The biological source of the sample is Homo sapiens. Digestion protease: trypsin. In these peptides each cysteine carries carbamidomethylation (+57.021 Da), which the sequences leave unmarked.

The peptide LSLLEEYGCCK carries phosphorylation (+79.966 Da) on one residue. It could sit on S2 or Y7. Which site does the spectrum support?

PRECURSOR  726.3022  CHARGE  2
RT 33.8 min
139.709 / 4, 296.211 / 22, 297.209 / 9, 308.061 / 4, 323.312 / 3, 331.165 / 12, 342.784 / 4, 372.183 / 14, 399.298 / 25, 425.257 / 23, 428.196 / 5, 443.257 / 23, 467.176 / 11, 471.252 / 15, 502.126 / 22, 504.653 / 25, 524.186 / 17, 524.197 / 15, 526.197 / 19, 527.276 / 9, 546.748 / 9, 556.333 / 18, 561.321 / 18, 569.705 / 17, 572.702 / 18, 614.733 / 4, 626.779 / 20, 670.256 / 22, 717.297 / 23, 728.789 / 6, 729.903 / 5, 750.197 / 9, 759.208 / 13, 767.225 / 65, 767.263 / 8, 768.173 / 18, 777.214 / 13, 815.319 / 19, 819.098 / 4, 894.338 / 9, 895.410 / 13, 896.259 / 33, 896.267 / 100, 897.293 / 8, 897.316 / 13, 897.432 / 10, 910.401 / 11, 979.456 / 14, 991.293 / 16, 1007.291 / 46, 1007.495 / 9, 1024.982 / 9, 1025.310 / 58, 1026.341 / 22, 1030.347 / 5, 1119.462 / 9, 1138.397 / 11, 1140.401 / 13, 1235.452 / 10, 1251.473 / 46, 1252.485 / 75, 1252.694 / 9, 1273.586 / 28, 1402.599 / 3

Answer: Y7 (LSLLEEY[+79.9663]GCCK). Modification at Y7 explains y5 at 767.225, y6 at 896.267 and y7 at 1025.310; modification at S2 does not.

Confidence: 99%
Ions assigned:
467.176  y3
524.197  y4
767.225  y5
896.267  y6
1025.310  y7
1138.397  y8
569.705  y8²⁺
1251.473  y9
556.333  b5
750.197  y5-NH3
1007.291  y7-H2O
504.653  y7-NH3²⁺
910.401  b7-H2O
717.297  prec-H2O²⁺
502.126  internal EEY[+79.9663]